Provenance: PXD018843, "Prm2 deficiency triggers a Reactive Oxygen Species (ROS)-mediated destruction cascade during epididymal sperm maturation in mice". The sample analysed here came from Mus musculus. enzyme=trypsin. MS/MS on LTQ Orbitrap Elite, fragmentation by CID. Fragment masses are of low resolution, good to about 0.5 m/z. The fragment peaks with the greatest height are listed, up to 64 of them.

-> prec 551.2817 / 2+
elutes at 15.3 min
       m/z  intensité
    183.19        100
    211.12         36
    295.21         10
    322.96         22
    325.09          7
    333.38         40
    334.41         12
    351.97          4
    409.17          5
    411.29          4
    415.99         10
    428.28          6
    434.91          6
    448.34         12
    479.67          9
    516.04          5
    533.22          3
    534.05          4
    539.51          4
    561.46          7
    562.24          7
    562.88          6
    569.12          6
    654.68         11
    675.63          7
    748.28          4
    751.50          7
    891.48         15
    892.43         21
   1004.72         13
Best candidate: PISENLDSAR, probability 99%
Mods: none
Calculated monoisotopic mass: 1100.5462 Da
Error: +2.4 ppm
From protein: Sperm acrosome membrane-associated protein 1 (Spaca1, Q9DA48)
Protein positions: 136-145
Protein's organism: Mus musculus
Measured neutral mass: 1100.549 Da
What each peak is: 333.38: y3 +SAR | 448.34: y4 +D | 561.46: y5 +L | 675.63: y6 +N | 891.48: y8 +SE | 1004.72: y9 +I | 211.12: b2 +PI | 654.68: b6 | 409.17: b4-H2O | 751.50: b7-H2O | 183.19: a2